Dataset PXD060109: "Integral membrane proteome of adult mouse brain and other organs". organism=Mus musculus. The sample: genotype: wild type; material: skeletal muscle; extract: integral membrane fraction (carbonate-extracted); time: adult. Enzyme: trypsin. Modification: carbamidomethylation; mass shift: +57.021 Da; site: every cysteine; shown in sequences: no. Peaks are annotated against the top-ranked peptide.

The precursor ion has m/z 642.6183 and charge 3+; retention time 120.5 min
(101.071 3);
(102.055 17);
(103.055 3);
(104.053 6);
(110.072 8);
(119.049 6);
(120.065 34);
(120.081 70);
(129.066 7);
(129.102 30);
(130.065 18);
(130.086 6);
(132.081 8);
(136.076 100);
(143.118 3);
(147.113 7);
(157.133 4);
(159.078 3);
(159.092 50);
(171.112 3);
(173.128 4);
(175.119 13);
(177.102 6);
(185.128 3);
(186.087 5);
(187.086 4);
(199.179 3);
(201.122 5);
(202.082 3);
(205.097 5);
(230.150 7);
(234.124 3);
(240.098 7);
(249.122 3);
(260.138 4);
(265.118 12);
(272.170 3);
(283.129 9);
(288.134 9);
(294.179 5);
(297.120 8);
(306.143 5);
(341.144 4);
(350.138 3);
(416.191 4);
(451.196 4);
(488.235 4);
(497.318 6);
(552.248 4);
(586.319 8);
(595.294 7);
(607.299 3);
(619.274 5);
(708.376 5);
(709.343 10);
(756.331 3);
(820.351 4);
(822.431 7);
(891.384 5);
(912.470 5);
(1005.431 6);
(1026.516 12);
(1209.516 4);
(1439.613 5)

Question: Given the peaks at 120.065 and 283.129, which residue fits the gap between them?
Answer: Subtraction gives 163.064, which matches the residue mass of tyrosine (Y) (163.063).

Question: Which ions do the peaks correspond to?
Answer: 120.07 (y1); 283.13 (y2); 230.15 (b2); 488.24 (b4); 619.27 (b5); 820.35 (b7); 891.38 (b8); 1005.43 (b9); 1209.52 (b11); 102.06 (y1-H2O); 265.12 (y2-H2O); 451.20 (y3-H2O); 552.25 (y4-H2O); 756.33 (y6-H2O); 1439.61 (b13-H2O); 177.10 (int FG-CO); 186.09 (int NA); 202.08 (int SN); 205.10 (int FG); 249.12 (int FT); 260.14 (int TW-CO); 288.13 (int TW); 306.14 (int GFT); 104.05 (M immonium); 120.08 (F immonium); 136.08 (Y immonium); 159.09 (W immonium)

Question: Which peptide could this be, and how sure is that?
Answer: {"TKEEMSNANFGFTWYT": 0.99}

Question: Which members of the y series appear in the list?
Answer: y1 and y2.

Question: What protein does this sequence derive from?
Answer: NADH dehydrogenase [ubiquinone] 1 alpha subcomplex subunit 13 (Ndufa13, Q9ERS2), residues 129 to 144.